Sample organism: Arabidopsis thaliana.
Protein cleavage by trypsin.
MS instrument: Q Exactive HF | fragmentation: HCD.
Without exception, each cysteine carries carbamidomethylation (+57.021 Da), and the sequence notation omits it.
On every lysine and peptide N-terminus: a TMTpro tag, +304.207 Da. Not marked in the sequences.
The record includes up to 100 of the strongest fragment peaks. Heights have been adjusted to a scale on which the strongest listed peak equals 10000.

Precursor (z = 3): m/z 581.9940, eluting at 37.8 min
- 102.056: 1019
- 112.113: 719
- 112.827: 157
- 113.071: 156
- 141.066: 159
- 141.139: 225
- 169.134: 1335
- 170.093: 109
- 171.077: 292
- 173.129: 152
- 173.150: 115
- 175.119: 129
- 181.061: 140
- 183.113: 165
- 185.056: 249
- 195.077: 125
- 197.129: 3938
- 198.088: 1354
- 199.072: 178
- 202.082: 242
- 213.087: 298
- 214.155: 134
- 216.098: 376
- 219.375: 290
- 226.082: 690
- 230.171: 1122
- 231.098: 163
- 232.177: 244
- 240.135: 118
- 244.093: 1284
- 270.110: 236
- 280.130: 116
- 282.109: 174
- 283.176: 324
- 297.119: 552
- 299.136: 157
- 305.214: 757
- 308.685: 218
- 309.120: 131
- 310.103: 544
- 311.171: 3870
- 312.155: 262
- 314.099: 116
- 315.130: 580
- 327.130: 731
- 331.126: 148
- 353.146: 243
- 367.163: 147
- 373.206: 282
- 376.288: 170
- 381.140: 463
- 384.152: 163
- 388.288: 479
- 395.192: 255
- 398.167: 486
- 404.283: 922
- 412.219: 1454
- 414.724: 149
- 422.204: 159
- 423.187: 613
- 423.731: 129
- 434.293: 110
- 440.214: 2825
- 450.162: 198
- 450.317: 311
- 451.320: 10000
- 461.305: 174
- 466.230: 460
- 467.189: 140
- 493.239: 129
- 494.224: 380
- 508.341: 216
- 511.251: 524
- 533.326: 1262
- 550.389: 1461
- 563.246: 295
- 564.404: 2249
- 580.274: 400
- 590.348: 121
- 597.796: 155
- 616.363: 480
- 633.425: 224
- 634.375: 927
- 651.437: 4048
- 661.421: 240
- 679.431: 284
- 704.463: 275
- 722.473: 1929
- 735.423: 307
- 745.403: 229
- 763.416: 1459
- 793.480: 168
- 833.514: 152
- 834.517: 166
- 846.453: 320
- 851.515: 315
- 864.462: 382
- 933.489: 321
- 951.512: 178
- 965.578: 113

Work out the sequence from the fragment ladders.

At charge 3+, a precursor m/z of 581.9940 gives a neutral mass of 1742.960 Da.

Series: y; read from: C-terminus; start: water plus a proton (19.018):
y1 451.320: +432.302 = K(+304.21)
y2 550.389: +99.069 = V
y3 679.431: +129.042 = E
y4 793.480: +114.049 = N
Mass difference, last y ion to MH+: 950.49 = an open gap

b fragments, read from the N-terminus, starting with one proton (1.007):
b1 404.283: +403.276 = V with the terminal +304.21
b2 533.326: +129.043 = E
b3 634.375: +101.049 = T
b4 763.416: +129.041 = E
b5 864.462: +101.046 = T

Between the cleavages of b 864.462 and y 793.480, by the precursor mass: 87.03 = S

The match is VETETSNEVK (calculated mass 1742.955 Da).

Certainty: 99%
Labelled peaks: y1 at 451.32, y2 at 550.39, y3 at 679.43, y4 at 793.48, b1 at 404.28, b2 at 533.33, b3 at 634.38, b4 at 763.42, b5 at 864.46, y1-17 at 434.29, y3-18 at 661.42, b3-18 at 616.36, b4-18 at 745.40, b5-18 at 846.45, b6-18 at 933.49, a1 at 376.29, a4 at 735.42, internal SNE at 331.13, imm E at 102.06, cleaved tag at 305.21